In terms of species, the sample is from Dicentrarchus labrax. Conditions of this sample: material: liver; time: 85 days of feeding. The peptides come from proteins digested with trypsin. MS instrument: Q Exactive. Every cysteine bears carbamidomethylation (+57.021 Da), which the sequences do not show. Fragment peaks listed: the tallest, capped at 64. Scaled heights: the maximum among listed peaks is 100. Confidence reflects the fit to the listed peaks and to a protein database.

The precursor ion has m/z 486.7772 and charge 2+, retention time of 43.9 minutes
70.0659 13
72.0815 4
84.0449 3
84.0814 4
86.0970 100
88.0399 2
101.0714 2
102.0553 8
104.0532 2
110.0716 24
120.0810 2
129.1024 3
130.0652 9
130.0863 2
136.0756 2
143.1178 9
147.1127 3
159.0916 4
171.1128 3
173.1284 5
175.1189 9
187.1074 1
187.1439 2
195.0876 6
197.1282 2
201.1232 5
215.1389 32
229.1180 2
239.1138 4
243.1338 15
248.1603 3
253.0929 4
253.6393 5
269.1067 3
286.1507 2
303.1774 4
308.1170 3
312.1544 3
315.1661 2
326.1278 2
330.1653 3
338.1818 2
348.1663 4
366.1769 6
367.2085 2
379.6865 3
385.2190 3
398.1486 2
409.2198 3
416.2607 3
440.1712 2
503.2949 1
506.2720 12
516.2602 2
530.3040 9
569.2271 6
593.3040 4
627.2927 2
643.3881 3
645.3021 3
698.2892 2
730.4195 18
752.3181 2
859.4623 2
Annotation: 175.1189 -> y1 +R, 303.1774 -> y2 +Q, 416.2607 -> y3 +I, 530.3040 -> y4 +N, 643.3881 -> y5 +L, 730.4195 -> y6 +S, 859.4623 -> y7 +E, 243.1338 -> b2 +LE, 330.1653 -> b3 +S, 286.1507 -> y2-NH3, 312.1544 -> b3-H2O, 215.1389 -> a2, 173.1284 -> int. SL-CO, 201.1232 -> int. SL, 315.1661 -> int. SLN, 84.0449 -> imm E-H2O, 86.0970 -> imm L/I, 101.0714 -> imm Q, 102.0553 -> imm E
Best hit: LESLNIQR
Estimated confidence: very high
Calculated monoisotopic mass: 971.5400 Da
Mass error: -0.2 ppm
Intensity explained: 55%
Bond coverage: 7 of 7
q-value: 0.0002
Protein's organism: Dicentrarchus labrax
Measured neutral mass: 971.540 Da